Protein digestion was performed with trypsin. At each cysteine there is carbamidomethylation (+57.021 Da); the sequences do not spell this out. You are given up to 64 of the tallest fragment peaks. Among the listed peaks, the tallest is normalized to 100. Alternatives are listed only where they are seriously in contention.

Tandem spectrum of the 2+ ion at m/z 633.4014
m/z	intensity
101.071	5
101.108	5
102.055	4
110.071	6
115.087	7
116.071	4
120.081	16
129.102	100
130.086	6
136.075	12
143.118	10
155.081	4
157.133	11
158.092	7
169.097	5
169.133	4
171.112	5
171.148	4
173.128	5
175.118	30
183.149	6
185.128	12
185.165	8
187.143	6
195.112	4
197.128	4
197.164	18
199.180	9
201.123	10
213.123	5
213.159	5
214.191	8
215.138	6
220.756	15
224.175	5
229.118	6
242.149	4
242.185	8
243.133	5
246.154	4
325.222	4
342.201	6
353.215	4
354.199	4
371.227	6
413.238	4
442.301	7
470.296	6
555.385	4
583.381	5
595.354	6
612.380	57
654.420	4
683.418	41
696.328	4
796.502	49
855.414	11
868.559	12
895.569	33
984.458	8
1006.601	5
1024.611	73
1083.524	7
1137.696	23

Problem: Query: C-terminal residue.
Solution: Arginine, i.e. R.

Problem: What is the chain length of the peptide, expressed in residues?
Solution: Length: 12 residues.

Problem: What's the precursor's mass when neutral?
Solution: Subtract 1.00728 from the m/z and multiply the result by 2: 1264.788 Da.

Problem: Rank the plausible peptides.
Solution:
1. KIEVLAPGVIAR: near certain

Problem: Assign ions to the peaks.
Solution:
| m/z | ion |
|---|---|
| 175.118 | y1 |
| 246.154 | y2 |
| 612.380 | y6 |
| 683.418 | y7 |
| 796.502 | y8 |
| 895.569 | y9 |
| 1024.611 | y10 |
| 1137.696 | y11 |
| 242.185 | b2 |
| 371.227 | b3 |
| 470.296 | b4 |
| 583.381 | b5 |
| 654.420 | b6 |
| 158.092 | y1-NH3 |
| 595.354 | y6-NH3 |
| 1006.601 | y10-H2O |
| 224.175 | b2-H2O |
| 353.215 | b3-H2O |
| 354.199 | b3-NH3 |
| 101.108 | a1 |
| 214.191 | a2 |
| 442.301 | a4 |
| 555.385 | a5 |
| 155.081 | internal PG |
| 157.133 | internal LA-CO |
| 169.097 | internal AP |
| 185.128 | internal LA |
| 185.165 | internal VL-CO |
| 201.123 | internal EV-CO |
| 213.159 | internal VL |
| 215.138 | internal IE-CO |
| 229.118 | internal EV |
| 243.133 | internal IE |
| 342.201 | internal IEV |
| 413.238 | internal EVLA |
| 102.055 | imm E |

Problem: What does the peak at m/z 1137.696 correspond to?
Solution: m/z 1137.696 corresponds to y11, i.e. the last 11 residues (IEVLAPGVIAR), charge 1+.

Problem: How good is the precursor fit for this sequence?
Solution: The calculated value is m/z 633.4006, and the resulting error is +1.2 ppm.